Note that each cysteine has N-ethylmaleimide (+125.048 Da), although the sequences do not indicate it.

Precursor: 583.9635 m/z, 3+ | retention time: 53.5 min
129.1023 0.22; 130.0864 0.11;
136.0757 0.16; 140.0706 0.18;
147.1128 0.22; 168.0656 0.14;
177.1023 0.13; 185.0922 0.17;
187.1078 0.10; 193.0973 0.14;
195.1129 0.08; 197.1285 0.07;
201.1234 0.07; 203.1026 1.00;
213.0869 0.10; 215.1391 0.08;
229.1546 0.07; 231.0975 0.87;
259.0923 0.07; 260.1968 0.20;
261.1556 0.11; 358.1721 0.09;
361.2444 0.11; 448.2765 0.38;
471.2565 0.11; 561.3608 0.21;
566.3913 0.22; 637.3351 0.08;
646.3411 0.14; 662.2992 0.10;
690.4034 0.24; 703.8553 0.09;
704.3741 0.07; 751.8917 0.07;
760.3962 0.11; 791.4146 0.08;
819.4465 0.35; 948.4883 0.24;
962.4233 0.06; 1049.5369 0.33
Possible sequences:
1) TELDK[GG]TEEEISTLK	near certain
Formula: C73H124N18O31
Cleavages seen: 12 of 13
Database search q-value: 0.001
Measured neutral mass: 1748.869 Da
Stretches of unproven order: T1-E2
Peak assignments:
129.1023 0.22 (y1-H2O); 130.0864 0.11 (y1-NH3);
136.0757 0.16 (?); 140.0706 0.18 (?);
147.1128 0.22 (y1); 168.0656 0.14 (?);
177.1023 0.13 (?); 185.0922 0.17 (?);
187.1078 0.10 (?); 193.0973 0.14 (?);
195.1129 0.08 (?); 197.1285 0.07 (internal TL-H2O);
201.1234 0.07 (internal IS); 203.1026 1.00 (a2);
213.0869 0.10 (b2-H2O); 215.1391 0.08 (internal TL);
229.1546 0.07 (?); 231.0975 0.87 (b2);
259.0923 0.07 (internal EE); 260.1968 0.20 (y2);
261.1556 0.11 (?); 358.1721 0.09 (internal DK[GG]);
361.2444 0.11 (y3); 448.2765 0.38 (y4);
471.2565 0.11 (internal LDK[GG]); 561.3608 0.21 (y5);
566.3913 0.22 (?); 637.3351 0.08 (y10-H2O 2+);
646.3411 0.14 (y10 2+); 662.2992 0.10 (?);
690.4034 0.24 (y6); 703.8553 0.09 (y11 2+);
704.3741 0.07 (?); 751.8917 0.07 (?);
760.3962 0.11 (y12 2+); 791.4146 0.08 (?);
819.4465 0.35 (y7); 948.4883 0.24 (y8);
962.4233 0.06 (?); 1049.5369 0.33 (y9)

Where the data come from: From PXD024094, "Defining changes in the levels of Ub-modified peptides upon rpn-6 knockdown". Taxon: Caenorhabditis elegans. Study of how proteasome loss changes ubiquitinated peptides in young adult Caenorhabditis elegans. Day-5 adult worms were fed control vector RNAi or rpn-6 RNAi, and diGly-modified peptides were enriched and quantified label-free. Worms lysed in urea, trypsin digested, diGly (K-ε-GG) antibody enrichment of Ub-peptides, C18 StageTip cleanup, label-free LC-MS/MS on Q Exactive Plus. The sample: material: whole worms; genotype: wild type; time: day 5 of adulthood; extract: diGly (K-ε-GG) peptide enrichment; treatment: vector RNAi (control). Digestion was done with trypsin. The fragments were produced by HCD.